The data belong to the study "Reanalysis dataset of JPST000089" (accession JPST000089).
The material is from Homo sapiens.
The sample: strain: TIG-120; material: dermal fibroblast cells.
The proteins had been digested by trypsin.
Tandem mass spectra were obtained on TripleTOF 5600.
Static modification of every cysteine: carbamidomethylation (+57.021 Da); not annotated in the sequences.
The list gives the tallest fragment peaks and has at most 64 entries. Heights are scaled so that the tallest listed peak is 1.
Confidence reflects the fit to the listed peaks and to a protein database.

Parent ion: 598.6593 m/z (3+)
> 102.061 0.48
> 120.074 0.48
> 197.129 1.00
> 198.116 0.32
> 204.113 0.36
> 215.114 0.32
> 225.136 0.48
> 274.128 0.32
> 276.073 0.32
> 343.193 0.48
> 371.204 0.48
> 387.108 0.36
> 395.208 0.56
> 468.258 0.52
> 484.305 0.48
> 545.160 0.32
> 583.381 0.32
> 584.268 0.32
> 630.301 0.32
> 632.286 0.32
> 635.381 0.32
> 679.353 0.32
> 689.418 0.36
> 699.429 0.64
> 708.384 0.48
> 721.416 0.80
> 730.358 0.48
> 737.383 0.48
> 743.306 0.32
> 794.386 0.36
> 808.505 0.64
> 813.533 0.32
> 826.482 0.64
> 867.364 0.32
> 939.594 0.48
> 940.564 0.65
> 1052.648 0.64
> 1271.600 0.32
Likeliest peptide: [Gln->pyro-Glu]-QLEDCLILQTLLHSK (confidence 90%)
Error: +9.3 ppm; Explained intensity: 27%; Backbone bonds with an ion: 6 of 14; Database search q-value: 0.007; Precursor neutral mass: 1792.956 Da; Stretches of unproven order: Q1-C5, Q9-L11, H13-K15
Fragment ions: y3 (371.20), y4 (484.31), y7 (826.48), y8 (939.59), y9 (1052.65), y10++ (583.38), y7-H2O (808.51), a2 (197.13)